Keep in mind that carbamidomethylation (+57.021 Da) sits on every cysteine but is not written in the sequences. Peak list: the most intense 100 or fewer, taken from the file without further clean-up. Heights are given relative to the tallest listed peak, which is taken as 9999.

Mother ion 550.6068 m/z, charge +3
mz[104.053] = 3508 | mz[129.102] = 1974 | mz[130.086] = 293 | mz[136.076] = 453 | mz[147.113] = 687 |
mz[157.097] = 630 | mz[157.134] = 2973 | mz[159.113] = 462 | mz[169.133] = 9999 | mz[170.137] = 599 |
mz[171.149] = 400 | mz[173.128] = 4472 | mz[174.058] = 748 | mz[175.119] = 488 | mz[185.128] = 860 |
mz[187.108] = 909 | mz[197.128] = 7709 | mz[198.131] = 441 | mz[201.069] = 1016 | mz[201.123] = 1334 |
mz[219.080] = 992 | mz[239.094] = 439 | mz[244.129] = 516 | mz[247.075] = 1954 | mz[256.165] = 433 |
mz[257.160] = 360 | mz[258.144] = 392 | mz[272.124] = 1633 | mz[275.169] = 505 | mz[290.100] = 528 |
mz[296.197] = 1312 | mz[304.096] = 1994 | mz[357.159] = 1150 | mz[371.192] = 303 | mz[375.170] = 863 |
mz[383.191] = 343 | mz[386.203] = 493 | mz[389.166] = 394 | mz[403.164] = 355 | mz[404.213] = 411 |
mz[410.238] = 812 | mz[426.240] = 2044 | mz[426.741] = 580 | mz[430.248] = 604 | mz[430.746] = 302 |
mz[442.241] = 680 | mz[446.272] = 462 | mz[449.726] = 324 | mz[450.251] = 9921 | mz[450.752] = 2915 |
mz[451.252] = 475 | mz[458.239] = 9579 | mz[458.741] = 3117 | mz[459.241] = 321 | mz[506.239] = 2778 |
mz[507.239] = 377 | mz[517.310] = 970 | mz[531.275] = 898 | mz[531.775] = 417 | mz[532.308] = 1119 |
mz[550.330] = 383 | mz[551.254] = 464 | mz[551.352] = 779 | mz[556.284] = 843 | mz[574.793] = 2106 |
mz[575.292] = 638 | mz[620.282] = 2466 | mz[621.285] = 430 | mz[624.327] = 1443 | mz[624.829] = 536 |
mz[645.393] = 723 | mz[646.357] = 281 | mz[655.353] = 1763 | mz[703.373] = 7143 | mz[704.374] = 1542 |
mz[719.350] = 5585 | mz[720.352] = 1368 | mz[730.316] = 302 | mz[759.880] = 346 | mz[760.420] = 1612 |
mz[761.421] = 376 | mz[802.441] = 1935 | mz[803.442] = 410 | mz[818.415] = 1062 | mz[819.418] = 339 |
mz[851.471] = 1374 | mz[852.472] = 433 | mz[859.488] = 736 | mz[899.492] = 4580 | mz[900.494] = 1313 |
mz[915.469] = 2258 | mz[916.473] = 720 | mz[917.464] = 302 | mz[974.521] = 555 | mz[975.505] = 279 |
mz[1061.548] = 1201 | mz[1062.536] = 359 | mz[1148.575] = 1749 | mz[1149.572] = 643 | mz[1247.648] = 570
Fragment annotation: [(147.113, "y(1) +K"), (275.169, "y(2) +Q"), (404.213, "y(3) +E"), (532.308, "y(4) +K"), (645.393, "y(5) +I"), (760.420, "y(6) +D"), (859.488, "y(7) +V"), (430.248, "y(7)++"), (974.521, "y(8) +D"), (1061.548, "y(9) +S"), (531.275, "y(9)++"), (1148.575, "y(10) +S"), (574.793, "y(10)++"), (1247.648, "y(11) +V"), (624.327, "y(11)++"), (759.880, "y(14)++ +DGV"), (247.075, "b(2) +MD"), (304.096, "b(3) +G"), (403.164, "b(4) +V"), (129.102, "y(1)-H2O"), (130.086, "y(1)-NH3"), (257.160, "y(2)-H2O"), (258.144, "y(2)-NH3"), (386.203, "y(3)-H2O"), (219.080, "a(2)"), (375.170, "a(4)"), (256.165, "internal-GVV"), (272.124, "internal-DGV"), (290.100, "internal-SSD"), (371.192, "internal-DGVV"), (389.166, "internal-VSSD"), (104.053, "imm. M"), (430.746, "y(7)++ M+1"), (531.775, "y(9)++ M+1"), (575.292, "y(10)++ M+1"), (624.829, "y(11)++ M+1"), (761.421, "y(6) M+1"), (1149.572, "y(10) M+1")]
Ranked matches:
  MDGVVSSDVDIKEQK (99%)
Calculated monoisotopic mass: 1648.7978 Da; Precursor error: +0.5 ppm; Explained intensity: 24%; Bond coverage: 14 of 14; Measured neutral mass: 1648.799 Da; Order taken from the database: none

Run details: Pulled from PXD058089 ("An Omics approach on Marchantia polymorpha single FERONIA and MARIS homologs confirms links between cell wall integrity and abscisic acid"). Sample from Marchantia polymorpha. Sample conditions: run type: fraction series; material: thallus with rhizoids; pooled conditions: Tak-1, Tak-2, Mpfer-1, Mpmri-1; extract: strong cation exchange fractionation; fraction: SCX fraction 5. Digest: trypsin. Instrument = Q Exactive Plus; fragmentation = HCD.